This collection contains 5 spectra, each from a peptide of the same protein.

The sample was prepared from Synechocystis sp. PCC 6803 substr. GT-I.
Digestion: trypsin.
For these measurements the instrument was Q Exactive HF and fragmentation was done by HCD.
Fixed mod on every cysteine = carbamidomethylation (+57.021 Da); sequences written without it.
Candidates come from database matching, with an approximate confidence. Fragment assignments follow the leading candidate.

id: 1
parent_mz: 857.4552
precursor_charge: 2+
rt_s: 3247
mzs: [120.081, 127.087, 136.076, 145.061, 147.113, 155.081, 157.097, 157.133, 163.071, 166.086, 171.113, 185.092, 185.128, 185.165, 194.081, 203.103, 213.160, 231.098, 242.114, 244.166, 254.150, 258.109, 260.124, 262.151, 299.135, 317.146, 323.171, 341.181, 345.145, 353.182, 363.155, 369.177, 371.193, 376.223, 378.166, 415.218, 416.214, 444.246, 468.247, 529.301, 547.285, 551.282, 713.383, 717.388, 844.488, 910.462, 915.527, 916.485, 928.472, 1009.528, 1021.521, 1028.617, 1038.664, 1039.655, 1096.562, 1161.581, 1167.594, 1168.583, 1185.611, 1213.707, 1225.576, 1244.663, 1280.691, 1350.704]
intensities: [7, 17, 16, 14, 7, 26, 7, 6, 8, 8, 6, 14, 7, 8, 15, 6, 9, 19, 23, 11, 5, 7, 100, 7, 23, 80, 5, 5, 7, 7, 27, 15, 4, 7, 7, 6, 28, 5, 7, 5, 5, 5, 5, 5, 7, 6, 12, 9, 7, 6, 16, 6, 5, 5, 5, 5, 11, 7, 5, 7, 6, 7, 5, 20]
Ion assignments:
127.087 → internal-GP-CO
145.061 → y2-H2O
155.081 → internal-GP
157.097 → internal-VG
157.133 → a2
163.071 → y2
171.113 → internal-LG
185.092 → internal-PS
185.128 → b2
185.165 → internal-IV-CO
203.103 → internal-TE-CO
213.160 → internal-IV
231.098 → internal-TE
242.114 → y3-H2O
254.150 → internal-VGP
260.124 → y3
299.135 → y4-H2O
317.146 → y4
341.181 → internal-VGPS
415.218 → b4
416.214 → y5
529.301 → y6
713.383 → b7
910.462 → b9-H2O
928.472 → b9
1009.528 → b10-H2O
1096.562 → b11-H2O
1167.594 → b12-H2O
1168.583 → b12-NH3
1185.611 → b12
1280.691 → b13-H2O
Putative peptide: LATELGQNTVSAIVGPSG 0.99

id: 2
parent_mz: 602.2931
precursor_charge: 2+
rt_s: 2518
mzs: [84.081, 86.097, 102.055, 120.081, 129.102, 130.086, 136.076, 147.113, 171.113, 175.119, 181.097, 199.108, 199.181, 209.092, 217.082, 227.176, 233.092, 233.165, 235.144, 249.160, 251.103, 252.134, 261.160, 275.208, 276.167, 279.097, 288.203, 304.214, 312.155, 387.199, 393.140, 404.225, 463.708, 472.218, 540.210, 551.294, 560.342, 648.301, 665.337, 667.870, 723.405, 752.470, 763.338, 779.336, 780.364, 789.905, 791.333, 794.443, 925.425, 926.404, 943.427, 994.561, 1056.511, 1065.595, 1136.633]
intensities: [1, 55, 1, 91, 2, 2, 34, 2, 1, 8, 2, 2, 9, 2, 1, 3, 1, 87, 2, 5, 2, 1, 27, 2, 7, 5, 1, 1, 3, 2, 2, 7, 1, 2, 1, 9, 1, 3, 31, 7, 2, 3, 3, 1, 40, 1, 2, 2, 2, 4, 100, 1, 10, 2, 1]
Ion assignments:
86.097 → imm(L/I)
120.081 → imm(F)
136.076 → imm(Y)
175.119 → y1
233.165 → a2
251.103 → internal-YN[Deamidated]-CO
261.160 → b2
276.167 → y2
279.097 → internal-YN[Deamidated]
387.199 → y3-NH3
393.140 → internal-YN[Deamidated]N
404.225 → y3
463.708 → y7-NH3++
472.218 → y7++
540.210 → internal-YN[Deamidated]NF
551.294 → y4
665.337 → y5
763.338 → y6-NH3
780.364 → y6
925.425 → y7-H2O
926.404 → y7-NH3
943.427 → y7
1056.511 → y8
Putative peptide: FLYN[Deamidated]NFQTR 0.99

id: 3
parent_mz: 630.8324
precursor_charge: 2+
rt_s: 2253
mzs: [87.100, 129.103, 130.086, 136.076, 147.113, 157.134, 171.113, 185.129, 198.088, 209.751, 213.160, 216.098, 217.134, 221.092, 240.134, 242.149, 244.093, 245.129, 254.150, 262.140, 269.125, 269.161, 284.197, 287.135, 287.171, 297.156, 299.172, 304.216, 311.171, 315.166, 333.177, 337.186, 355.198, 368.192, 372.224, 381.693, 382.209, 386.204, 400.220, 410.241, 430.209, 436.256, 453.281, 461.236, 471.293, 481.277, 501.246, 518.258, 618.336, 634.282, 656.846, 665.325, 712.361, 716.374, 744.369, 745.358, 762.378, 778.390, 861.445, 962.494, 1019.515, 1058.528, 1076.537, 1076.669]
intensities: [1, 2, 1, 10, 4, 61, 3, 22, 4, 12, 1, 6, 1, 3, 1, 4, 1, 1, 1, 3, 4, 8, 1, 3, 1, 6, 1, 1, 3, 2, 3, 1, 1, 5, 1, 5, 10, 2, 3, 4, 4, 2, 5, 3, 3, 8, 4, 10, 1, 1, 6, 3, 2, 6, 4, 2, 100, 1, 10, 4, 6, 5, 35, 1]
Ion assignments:
129.103 → y1-H2O
130.086 → y1-NH3
147.113 → y1
157.134 → a2
171.113 → internal-LG
185.129 → b2
198.088 → internal-GGT-H2O
216.098 → internal-GGT
217.134 → internal-PF-CO
242.149 → b3
245.129 → internal-PF
262.140 → y2
299.172 → b4
315.166 → y3-H2O
333.177 → y3
355.198 → internal-GTVP
372.224 → a5
381.693 → y7++
382.209 → b5-H2O
400.220 → b5
430.209 → internal-PFGQ
461.236 → y4
481.277 → b6-H2O
501.246 → internal-PFGQA
518.258 → y5
665.325 → y6
744.369 → y7-H2O
745.358 → y7-NH3
762.378 → y7
861.445 → y8
962.494 → y9
1019.515 → y10
1058.528 → y11-H2O
1076.537 → y11
Putative peptide: ALGGTVPFGQAS[Formyl]K 0.90

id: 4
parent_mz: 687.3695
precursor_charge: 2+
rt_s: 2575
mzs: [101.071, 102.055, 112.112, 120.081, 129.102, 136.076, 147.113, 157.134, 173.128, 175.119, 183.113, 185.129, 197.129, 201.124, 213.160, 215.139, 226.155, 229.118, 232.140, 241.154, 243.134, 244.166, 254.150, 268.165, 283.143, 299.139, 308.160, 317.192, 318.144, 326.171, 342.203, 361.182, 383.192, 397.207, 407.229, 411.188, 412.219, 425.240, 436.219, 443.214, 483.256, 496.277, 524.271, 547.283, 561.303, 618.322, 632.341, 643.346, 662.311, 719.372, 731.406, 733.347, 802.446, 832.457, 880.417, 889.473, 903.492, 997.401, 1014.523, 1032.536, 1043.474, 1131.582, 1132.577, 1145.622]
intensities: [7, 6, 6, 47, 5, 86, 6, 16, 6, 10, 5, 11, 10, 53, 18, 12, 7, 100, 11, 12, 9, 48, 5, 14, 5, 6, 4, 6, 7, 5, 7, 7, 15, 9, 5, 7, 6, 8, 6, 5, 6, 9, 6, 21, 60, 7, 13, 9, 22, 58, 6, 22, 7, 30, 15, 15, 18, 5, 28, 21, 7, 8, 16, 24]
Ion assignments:
102.055 → imm(E)
129.102 → y1-H2O
136.076 → imm(Y)
147.113 → y1
157.134 → internal-AI-CO
185.129 → internal-AI
201.124 → a2
215.139 → internal-EI-CO
226.155 → y2-H2O
229.118 → b2
243.134 → internal-EI
244.166 → y2
308.160 → y6-NH3++
318.144 → internal-PGY
342.203 → b3
407.229 → y3
443.214 → internal-EIT[Formyl]A
524.271 → b5-H2O
561.303 → y5
632.341 → y6
719.372 → y7
832.457 → y8
903.492 → y9
1014.523 → y10-H2O
1032.536 → y10
1145.622 → y11
Putative peptide: VEIT[Formyl]AISAPGYPK 0.90

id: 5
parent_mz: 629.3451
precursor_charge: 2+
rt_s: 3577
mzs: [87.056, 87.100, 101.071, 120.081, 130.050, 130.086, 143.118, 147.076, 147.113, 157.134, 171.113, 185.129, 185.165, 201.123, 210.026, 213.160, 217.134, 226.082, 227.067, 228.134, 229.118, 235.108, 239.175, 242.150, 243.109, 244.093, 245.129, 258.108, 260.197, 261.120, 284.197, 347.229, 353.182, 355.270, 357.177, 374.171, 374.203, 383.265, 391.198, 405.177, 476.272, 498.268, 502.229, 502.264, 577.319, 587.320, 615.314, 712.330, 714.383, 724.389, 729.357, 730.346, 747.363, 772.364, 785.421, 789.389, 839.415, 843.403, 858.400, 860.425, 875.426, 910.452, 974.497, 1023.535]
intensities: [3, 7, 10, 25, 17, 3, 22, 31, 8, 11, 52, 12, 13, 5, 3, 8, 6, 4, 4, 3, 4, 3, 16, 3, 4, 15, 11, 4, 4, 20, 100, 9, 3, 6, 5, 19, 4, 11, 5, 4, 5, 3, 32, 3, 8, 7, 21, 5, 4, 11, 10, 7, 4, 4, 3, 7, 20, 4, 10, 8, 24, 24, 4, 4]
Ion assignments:
87.056 → imm(N)
101.071 → imm(Q)
120.081 → imm(F)
130.050 → y1-NH3
143.118 → a2
147.076 → y1
171.113 → b2
185.165 → internal-VI-CO
213.160 → internal-VI
217.134 → internal-PF-CO
228.134 → internal-LN
242.150 → internal-QL
243.109 → y2-H2O
244.093 → y2-NH3
245.129 → internal-PF
258.108 → internal-EQ
261.120 → y2
284.197 → b3
355.270 → a4
357.177 → y3-NH3
374.171 → internal-PFE
374.203 → y3
383.265 → b4
405.177 → internal-FEQ
502.229 → internal-PFEQ
502.264 → y4
615.314 → internal-PFEQL
729.357 → internal-PFEQLN
858.400 → y7-NH3
875.426 → y7
974.497 → y8
Putative peptide: AVIVPFEQLNQ 0.99

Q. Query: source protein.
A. Phycobilisome 32.1 kDa linker polypeptide, phycocyanin-associated, rod 1 (cpcC1, P73203).

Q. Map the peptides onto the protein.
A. FLYNNFQTR (86-94), LATELGQNTVSAIVGPSG (189-206), ALGGTVPFGQASK (225-237), VEITAISAPGYPK (241-253), AVIVPFEQLNQ (260-270).

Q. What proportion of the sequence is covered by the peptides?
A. 64 of 291 residues; coverage 22%.